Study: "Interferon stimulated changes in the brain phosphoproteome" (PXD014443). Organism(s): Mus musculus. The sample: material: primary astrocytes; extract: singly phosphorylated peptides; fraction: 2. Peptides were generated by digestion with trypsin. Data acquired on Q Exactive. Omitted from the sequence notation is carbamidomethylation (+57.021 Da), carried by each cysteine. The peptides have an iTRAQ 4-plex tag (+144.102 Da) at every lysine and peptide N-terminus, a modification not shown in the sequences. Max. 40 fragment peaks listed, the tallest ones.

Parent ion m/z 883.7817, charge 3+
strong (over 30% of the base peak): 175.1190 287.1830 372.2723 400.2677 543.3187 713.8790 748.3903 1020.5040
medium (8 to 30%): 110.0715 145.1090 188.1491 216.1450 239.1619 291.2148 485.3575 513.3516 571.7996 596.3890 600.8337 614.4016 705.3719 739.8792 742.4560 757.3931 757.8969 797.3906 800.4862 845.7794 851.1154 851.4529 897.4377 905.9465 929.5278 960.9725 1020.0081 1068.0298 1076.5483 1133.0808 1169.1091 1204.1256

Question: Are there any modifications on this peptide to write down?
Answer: Yes, it is modified: phosphorylation on S10.

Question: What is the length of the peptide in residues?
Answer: Its length is 20 residues.

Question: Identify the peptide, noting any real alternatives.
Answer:
* AALLTQQADS[Phospho]PEDREPQQKR [near certain]

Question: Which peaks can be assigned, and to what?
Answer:
mz,ion
145.1090,intact tag
175.1190,y1
188.1491,a1
216.1450,b1
287.1830,b2
372.2723,a3
400.2677,b3
485.3575,a4
513.3516,b4
543.3187,y7 2+
596.3890,b5-H2O
600.8337,y8 2+
614.4016,b5
705.3719,y10-NH3 2+
713.8790,y10 2+
742.4560,b6
748.3903,y11-H3PO4 2+
800.4862,y5
851.1154,parent-H3PO4 3+
851.4529,parent-H3PO4 3+ M+1
929.5278,y6
1020.0081,y16-H3PO4 2+
1020.5040,y16-H3PO4 2+ M+1
1076.5483,y17-H3PO4 2+
1133.0808,y18-H3PO4 2+

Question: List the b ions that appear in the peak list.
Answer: b1, b2, b3, b4, b5 and b6.

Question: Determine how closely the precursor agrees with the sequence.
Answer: Against the calculated m/z of 883.7794, the error is +2.6 ppm.

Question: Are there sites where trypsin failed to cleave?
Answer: Yes: after R14 and K19 (2 in all).